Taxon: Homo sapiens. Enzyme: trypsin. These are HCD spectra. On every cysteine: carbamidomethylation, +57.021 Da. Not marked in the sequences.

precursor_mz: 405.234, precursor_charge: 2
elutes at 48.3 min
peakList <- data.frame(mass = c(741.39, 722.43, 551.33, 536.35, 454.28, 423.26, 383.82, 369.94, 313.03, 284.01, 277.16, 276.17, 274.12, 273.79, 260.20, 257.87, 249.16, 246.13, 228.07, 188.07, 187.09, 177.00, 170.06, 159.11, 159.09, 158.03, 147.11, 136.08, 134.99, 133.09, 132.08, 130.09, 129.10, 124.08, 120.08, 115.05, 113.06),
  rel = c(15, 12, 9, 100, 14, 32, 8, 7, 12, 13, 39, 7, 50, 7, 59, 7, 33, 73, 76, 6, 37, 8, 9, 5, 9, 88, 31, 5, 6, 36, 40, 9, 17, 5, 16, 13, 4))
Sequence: SWIYLK - 80%; else SWLYLK - 20%
Labelled peaks under the best match:
- 129.10: y(1)-H2O
- 130.09: y(1)-NH3
- 136.08: immonium Y
- 147.11: y(1)
- 159.09: immonium W
- 246.13: a(2)
- 249.16: internal IY-CO
- 260.20: y(2)
- 274.12: b(2)
- 277.16: internal IY
- 423.26: y(3)
- 536.35: y(4)
- 722.43: y(5)